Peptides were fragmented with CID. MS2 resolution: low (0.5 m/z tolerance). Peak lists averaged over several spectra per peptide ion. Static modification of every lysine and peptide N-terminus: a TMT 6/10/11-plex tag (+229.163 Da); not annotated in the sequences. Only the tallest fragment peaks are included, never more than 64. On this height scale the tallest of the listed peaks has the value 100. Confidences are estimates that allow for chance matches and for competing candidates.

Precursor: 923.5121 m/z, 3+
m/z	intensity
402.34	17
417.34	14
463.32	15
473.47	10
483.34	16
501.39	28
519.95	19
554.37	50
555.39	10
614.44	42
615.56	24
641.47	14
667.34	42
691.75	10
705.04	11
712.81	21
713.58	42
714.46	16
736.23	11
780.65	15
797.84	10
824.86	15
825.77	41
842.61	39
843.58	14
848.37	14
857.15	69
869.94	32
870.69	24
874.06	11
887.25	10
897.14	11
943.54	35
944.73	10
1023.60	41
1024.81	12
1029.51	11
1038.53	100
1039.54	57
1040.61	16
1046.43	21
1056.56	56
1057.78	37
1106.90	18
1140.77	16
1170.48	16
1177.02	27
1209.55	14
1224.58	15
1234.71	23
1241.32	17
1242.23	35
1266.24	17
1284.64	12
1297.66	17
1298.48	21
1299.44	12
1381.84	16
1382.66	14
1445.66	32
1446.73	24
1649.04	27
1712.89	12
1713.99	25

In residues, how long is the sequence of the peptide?
22 residues in total.

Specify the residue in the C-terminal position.
Arginine, written R.

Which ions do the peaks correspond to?
y(3)	417.34
y(4)	554.37
y(5)	667.34
y(6)	780.65
y(8)	1023.60
y(9)	1170.48
y(11)	1445.66
y(14)	1712.89
y(14)(2+)	857.15
y(21)(2+)	1234.71
b(2)	402.34
b(3)	501.39
b(4)	614.44
b(5)	713.58
b(6)	842.61
b(7)	943.54
b(8)	1056.56
b(10)	1224.58
b(12)(2+)	736.23
b(19)(2+)	1177.02
b(20)(2+)	1241.32
b(21)(2+)	1297.66
b(3)-18	483.34
a(3)	473.47
y(4)+i	555.39
b(5)+i	714.46
b(6)+i	843.58
b(7)+i	944.73
y(11)+i	1446.73

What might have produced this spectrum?
ATVLVETLPAVFQM(ox)NEILHELR
Posterior probability: 0.99

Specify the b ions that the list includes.
b2, b3, b4, b5, b6, b7, b8, b10, b12, b19, b20 and b21.

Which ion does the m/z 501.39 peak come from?
m/z 501.39 is assigned as b(3), that is, the first 3 residues (ATV), charge 1+.